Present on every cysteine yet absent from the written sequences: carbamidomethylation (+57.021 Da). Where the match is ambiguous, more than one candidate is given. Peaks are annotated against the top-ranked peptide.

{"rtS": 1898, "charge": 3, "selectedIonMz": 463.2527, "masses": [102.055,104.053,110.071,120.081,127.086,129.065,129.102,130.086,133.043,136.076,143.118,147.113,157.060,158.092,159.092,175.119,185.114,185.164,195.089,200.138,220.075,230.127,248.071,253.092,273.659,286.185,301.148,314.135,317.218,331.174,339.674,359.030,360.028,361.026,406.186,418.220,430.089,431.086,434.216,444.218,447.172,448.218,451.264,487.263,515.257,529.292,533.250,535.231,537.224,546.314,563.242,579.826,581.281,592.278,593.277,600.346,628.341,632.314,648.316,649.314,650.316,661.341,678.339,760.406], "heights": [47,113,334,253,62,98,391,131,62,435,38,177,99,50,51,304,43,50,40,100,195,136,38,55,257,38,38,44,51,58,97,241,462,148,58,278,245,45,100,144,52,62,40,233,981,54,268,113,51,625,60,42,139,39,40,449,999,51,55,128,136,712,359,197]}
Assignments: 147.113 y1, 546.314 y4, 273.659 y4++, 661.341 y5, 331.174 y5++, 760.406 y6, 444.218 b4, 515.257 b5, 628.341 b6, 129.102 y1-H2O, 130.086 y1-NH3, 286.185 y2-NH3, 529.292 y4-NH3, 487.263 a5, 600.346 a6, 159.092 W immonium
Sequence: TRDAALVDGWRK (almost certain)
Mass error: -0.4 ppm
Backbone bonds with an ion: 6 of 11
Protein: Uncharacterized protein (DPMN_165469, A0A9D4EVD6)

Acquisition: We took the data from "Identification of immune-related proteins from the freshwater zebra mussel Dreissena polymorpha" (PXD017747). Sample: Dreissena polymorpha. Cleavage enzyme: trypsin. MS instrument: Q Exactive HF.